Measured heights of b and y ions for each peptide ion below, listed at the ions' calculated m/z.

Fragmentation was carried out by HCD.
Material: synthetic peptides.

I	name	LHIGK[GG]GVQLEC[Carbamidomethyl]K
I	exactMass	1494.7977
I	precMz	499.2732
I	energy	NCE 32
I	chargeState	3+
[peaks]
(251.150; 1.000) b2+
(307.143; 0.560) y2+
(549.270; 0.530) y4+
(677.329; 0.490) y5+
(364.234; 0.290) b3+
(833.419; 0.290) y7+
(436.186; 0.240) y3+
(566.793; 0.120) y9++
(147.113; 0.110) y1+
(623.335; 0.110) y10++
(663.394; 0.110) b5+
(720.415; 0.100) b6+
(538.282; 0.090) y8++
(691.864; 0.080) y11++
(776.397; 0.080) y6+
(332.200; 0.070) b5++
(819.484; 0.070) b7+
(410.245; 0.060) b7++
(1132.578; 0.050) y9+
(421.256; 0.040) b4+
(595.338; 0.040) b10++
(360.711; 0.030) b6++
(474.275; 0.030) b8++
(339.168; 0.020) y5++
(947.542; 0.020) b8+
(1075.556; 0.020) y8+
(275.139; 0.010) y4++

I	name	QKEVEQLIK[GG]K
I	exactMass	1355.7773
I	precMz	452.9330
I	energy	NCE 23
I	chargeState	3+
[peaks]
(502.335; 1.000) y3+
(615.419; 0.630) y4+
(389.251; 0.420) y2+
(371.690; 0.210) b6++
(742.373; 0.210) b6+
(614.314; 0.150) b5+
(743.477; 0.130) y5+
(308.213; 0.100) y4++
(251.671; 0.090) y3++
(307.661; 0.090) b5++
(855.457; 0.090) b7+
(147.113; 0.080) y1+
(372.242; 0.080) y5++
(485.272; 0.060) b4+
(614.867; 0.060) y9++
(386.203; 0.020) b3+
(436.764; 0.020) y6++
(484.774; 0.020) b8++
(550.819; 0.020) y8++
(605.843; 0.020) b9++
(872.520; 0.020) y6+

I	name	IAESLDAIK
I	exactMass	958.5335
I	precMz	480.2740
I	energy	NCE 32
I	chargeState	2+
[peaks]
(846.457; 1.000) y8+
(775.420; 0.800) y7+
(185.128; 0.540) b2+
(646.377; 0.430) y6+
(331.234; 0.260) y3+
(446.261; 0.210) y4+
(147.113; 0.200) y1+
(260.197; 0.160) y2+
(559.345; 0.120) y5+
(700.351; 0.050) b7+
(629.314; 0.040) b6+
(314.171; 0.030) b3+
(401.203; 0.020) b4+

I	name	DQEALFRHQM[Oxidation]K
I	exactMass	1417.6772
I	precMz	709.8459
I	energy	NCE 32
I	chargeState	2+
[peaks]
(244.093; 1.000) b2+
(373.135; 0.650) b3+
(444.173; 0.500) b4+
(563.275; 0.430) b9++
(652.332; 0.400) y10++
(997.485; 0.390) b8+
(862.435; 0.380) y6+
(860.426; 0.310) b7+
(1046.556; 0.310) y8+
(294.148; 0.300) y2+
(636.793; 0.300) b10++
(975.519; 0.290) y7+
(1125.544; 0.280) b9+
(1175.599; 0.270) y9+
(523.782; 0.220) y8++
(588.303; 0.220) y9++
(715.367; 0.190) y5+
(559.266; 0.150) y4+
(557.257; 0.110) b5+
(147.113; 0.100) y1+
(422.207; 0.080) y3+
(488.263; 0.060) y7++
(499.246; 0.060) b8++
(431.721; 0.030) y6++

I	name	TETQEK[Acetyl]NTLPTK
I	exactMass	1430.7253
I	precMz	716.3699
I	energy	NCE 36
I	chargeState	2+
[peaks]
(345.213; 1.000) y3+
(231.098; 0.380) b2+
(248.160; 0.170) y2+
(972.536; 0.170) y8+
(147.113; 0.160) y1+
(458.297; 0.120) y4+
(843.493; 0.120) y7+
(673.388; 0.110) y6+
(1201.642; 0.080) y10+
(559.345; 0.070) y5+
(332.145; 0.050) b3+
(1100.595; 0.050) y9+
(589.246; 0.030) b5+
(460.204; 0.020) b4+
(759.352; 0.010) b6+

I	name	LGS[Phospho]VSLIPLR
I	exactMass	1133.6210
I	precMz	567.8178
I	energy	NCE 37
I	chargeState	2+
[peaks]
(698.456; 1.000) y6+
(385.256; 0.890) y3+
(498.340; 0.380) y4+
(611.424; 0.300) y5+
(175.119; 0.200) y1+
(797.524; 0.110) y7+
(171.113; 0.080) b2+
(338.111; 0.070) b3+
(288.203; 0.020) y2+

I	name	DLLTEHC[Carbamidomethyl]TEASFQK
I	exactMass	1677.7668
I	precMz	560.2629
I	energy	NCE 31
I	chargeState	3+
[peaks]
(725.835; 1.000) y12++
(669.293; 0.610) y11++
(554.248; 0.440) y9++
(229.118; 0.370) b2+
(970.430; 0.210) y8+
(580.309; 0.120) y5+
(618.769; 0.110) y10++
(810.399; 0.100) y7+
(147.113; 0.080) y1+
(509.272; 0.080) y4+
(709.352; 0.070) y6+
(422.240; 0.060) y3+
(1107.489; 0.060) y9+
(275.171; 0.050) y2+
(342.202; 0.030) b3+
(1236.531; 0.020) y10+

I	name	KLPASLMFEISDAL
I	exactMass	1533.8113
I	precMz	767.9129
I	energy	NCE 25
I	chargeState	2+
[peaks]
(666.847; 1.000) b12++
(702.366; 0.950) b13++
(1017.544; 0.680) b9+
(1130.628; 0.670) b10+
(203.139; 0.630) y2+
(242.186; 0.500) b2+
(565.818; 0.410) b10++
(405.198; 0.400) y4+
(741.433; 0.350) b7+
(888.501; 0.320) b8+
(610.392; 0.270) b6+
(509.276; 0.260) b9++
(318.166; 0.200) y3+
(518.282; 0.200) y5+
(1332.687; 0.200) b12+
(609.334; 0.180) b11++
(1217.660; 0.180) b11+
(1293.640; 0.180) y12+
(647.325; 0.170) y6+
(132.102; 0.150) y1+
(794.393; 0.140) y7+
(410.276; 0.130) b4+
(925.434; 0.110) y8+
(497.308; 0.100) b5+
(1403.724; 0.080) b13+
(444.754; 0.030) b8++
(339.239; 0.020) b3+
(1038.518; 0.020) y9+
(1125.550; 0.020) y10+

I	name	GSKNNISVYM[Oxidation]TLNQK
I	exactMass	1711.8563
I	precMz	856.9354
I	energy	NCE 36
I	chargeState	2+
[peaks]
(389.214; 1.000) y3+
(603.346; 0.560) y5+
(1099.545; 0.530) y9+
(387.199; 0.450) b4+
(913.445; 0.400) y7+
(502.298; 0.390) y4+
(614.326; 0.380) b6+
(501.242; 0.310) b5+
(750.381; 0.190) y6+
(147.113; 0.180) y1+
(275.171; 0.180) y2+
(1012.513; 0.180) y8+
(273.156; 0.150) b3+
(800.426; 0.120) b8+
(1212.629; 0.060) y10+
(701.358; 0.050) b7+
(457.226; 0.040) y7++
(1440.715; 0.040) y12+
(145.061; 0.030) b2+

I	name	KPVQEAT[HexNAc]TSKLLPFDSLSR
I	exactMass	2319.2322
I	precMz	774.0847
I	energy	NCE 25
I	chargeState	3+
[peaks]
(821.415; 1.000) y7+
(934.499; 0.220) y8+
(693.877; 0.170) b11++
(750.419; 0.160) b12++
(462.267; 0.150) y4+
(411.211; 0.140) y7++
(1047.583; 0.130) y9+
(1096.576; 0.100) y18++
(929.993; 0.090) b15++
(226.155; 0.060) b2+
(1048.050; 0.040) y17++
(467.753; 0.020) y8++
(577.294; 0.020) y5+
(724.362; 0.020) y6+
(175.119; 0.010) y1+
(325.223; 0.010) b3+